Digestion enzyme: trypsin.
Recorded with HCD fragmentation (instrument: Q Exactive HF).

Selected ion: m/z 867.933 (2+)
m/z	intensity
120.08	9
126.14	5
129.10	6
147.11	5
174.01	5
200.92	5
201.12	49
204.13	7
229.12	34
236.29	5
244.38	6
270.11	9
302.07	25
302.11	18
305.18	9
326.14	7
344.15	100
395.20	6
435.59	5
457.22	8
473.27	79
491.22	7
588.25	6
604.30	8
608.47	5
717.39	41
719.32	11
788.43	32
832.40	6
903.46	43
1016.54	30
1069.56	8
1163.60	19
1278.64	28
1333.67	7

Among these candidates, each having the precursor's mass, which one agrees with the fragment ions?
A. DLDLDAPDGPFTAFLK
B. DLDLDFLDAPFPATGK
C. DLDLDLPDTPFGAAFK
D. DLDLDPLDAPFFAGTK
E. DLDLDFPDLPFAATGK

Choose B, DLDLDFLDAPFPATGK. The b and y ions that match come to 6 for A, 15 for B, 6 for C, 7 for D and 10 for E.

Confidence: 0.99
Fragment annotation:
  344.15 b3
  473.27 y5
  201.12 a2
  903.46 y9
  717.39 y7
  229.12 b2
  788.43 y8
  1016.54 y10
  1278.64 y12
  1163.60 y11
  719.32 b6
  120.08 Imm-F
  305.18 y3
  457.22 b4
  204.13 y2
  491.22 internal DLDF
  326.14 b3-H2O
  832.40 b7
  129.10 y1-H2O
  147.11 y1